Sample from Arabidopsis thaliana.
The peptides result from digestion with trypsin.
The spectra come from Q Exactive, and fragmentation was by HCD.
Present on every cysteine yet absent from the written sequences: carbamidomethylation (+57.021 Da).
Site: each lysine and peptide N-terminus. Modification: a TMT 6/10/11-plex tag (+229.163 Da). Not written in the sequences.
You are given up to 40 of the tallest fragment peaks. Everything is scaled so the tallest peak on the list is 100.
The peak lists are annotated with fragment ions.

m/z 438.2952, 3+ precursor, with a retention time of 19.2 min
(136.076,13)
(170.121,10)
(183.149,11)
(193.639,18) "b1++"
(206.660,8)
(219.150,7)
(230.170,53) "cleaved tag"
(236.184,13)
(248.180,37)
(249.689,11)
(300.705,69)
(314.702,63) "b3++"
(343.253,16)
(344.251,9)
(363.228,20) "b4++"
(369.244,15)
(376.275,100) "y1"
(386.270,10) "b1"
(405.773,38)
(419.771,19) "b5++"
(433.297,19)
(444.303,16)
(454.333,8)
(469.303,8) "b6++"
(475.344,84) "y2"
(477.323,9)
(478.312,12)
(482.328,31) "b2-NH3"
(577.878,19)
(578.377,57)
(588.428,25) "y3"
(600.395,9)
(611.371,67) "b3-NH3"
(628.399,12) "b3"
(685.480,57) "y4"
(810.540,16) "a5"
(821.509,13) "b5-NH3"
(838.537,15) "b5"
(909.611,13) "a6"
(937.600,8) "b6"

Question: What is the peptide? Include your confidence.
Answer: RIEPLVK - high

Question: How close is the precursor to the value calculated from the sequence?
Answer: Error in ppm: -0.5 (calculated m/z 438.2954).

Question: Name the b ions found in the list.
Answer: b1, b3, b4, b5 and b6.

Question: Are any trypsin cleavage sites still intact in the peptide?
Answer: 1 found, after R1.